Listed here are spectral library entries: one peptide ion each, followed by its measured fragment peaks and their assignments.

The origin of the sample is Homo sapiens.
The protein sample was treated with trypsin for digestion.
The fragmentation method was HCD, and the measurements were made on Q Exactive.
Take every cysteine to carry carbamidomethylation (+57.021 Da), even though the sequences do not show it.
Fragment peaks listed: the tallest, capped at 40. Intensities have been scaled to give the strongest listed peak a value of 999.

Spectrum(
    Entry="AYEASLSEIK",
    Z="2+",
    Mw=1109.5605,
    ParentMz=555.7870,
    productMz=[910.3884, 876.4650, 858.4534, 840.4208, 819.4017, 779.4396, 747.4226, 706.3168, 680.3760, 676.3859, 626.3253, 589.3565, 546.7972, 546.3011, 498.2310, 491.2588, 484.2867, 476.2718, 417.7246, 412.3021, 364.1496, 351.1633, 293.1125, 270.1922, 265.1181, 260.1965, 253.1655, 235.1073, 207.1125, 201.1232, 200.1026, 175.1190, 173.1283, 171.1491, 147.1125, 136.0754, 130.0858, 129.1021, 120.0807, 110.0713],
    height=[66, 422, 99, 42, 50, 77, 328, 53, 86, 177, 712, 61, 64, 49, 408, 296, 999, 106, 63, 82, 71, 55, 49, 47, 51, 98, 108, 257, 761, 74, 56, 66, 133, 51, 94, 663, 51, 181, 70, 53],
    ann=["", "y8", "y8-H2O", "", "", "", "y7", "", "", "y6", "", "y5", "", "", "", "", "", "y4", "", "", "b3", "", "int. YE", "", "int. YE-CO", "y2", "", "b2", "a2", "int. SL", "", "", "int. SL-CO", "", "y1", "immonium Y", "y1-NH3", "y1-H2O", "", ""]
)
Chance of being right: 0.99

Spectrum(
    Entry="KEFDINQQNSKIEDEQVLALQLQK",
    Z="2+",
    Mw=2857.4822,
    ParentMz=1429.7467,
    productMz=[2159.0640, 2045.9767, 1689.8036, 1574.7744, 1526.8468, 1445.7349, 1421.2357, 1420.7407, 1413.7577, 1412.7245, 1365.7010, 1356.6960, 1332.6525, 1301.1801, 1293.6229, 1292.6635, 1284.7235, 1236.1217, 1227.6237, 1205.6602, 1172.0923, 1170.1277, 1169.6854, 1117.5248, 1115.5488, 1080.0332, 1003.4810, 912.5850, 875.4237, 813.5165, 700.4332, 662.3239, 633.3237, 629.3962, 520.2391, 516.3129, 499.2856, 388.2546, 158.9132, 158.8575],
    height=[121, 125, 267, 143, 154, 152, 999, 285, 211, 190, 106, 178, 186, 171, 146, 263, 160, 300, 112, 106, 168, 216, 317, 117, 172, 116, 120, 110, 132, 364, 429, 134, 127, 379, 128, 388, 134, 210, 210, 186],
    ann=["b18", "b17", "b14", "b13", "y13", "b12", "parent-NH3 2+", "parent-H2O 2+", "y12", "", "y23 2+", "b23 2+", "b11", "y22 2+", "", "b22 2+", "y11", "b21 2+", "", "", "b20 2+", "y20 2+", "y10", "b9", "b19 2+", "b18 2+", "b8", "y8", "b7", "y7", "y6", "", "b5", "y5", "b4", "y4", "y4-NH3", "y3", "", ""]
)
Chance of being right: 0.99